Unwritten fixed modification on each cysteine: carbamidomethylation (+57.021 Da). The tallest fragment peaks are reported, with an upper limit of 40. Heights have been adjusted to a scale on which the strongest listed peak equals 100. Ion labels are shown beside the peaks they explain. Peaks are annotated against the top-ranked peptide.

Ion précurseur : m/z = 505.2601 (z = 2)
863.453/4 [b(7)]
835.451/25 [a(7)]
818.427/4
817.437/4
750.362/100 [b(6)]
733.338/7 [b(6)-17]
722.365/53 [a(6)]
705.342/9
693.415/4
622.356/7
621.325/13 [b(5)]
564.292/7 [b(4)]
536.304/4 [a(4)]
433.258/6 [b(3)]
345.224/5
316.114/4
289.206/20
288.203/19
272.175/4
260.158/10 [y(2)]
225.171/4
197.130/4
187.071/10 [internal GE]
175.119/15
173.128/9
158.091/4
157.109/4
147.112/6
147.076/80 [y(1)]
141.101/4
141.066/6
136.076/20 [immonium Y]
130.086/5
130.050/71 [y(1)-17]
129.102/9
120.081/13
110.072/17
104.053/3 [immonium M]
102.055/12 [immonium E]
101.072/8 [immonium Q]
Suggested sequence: RLYMGEIQ
Posterior probability: 99%
PTMs: none
Molecular formula: C44H72N12O13S
Monoisotopic mass: 1008.5063 Da
Mass error: -0.6 ppm
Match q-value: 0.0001
Order not fixed by the main ion series: R1-Y3

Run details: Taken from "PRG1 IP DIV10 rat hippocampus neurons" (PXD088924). organism=Rattus norvegicus. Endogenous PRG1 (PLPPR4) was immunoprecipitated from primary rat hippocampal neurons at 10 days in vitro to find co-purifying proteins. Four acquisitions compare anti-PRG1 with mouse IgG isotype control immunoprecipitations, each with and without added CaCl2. Sample details: material: primary hippocampal neurons, immunoprecipitate; time: 10 days in vitro. Protease for the digest: trypsin. Note that the instrument was Q Exactive HF-X. The peak lists were processed by MaxQuant, which moves fragments of known charge to their 1+ m/z.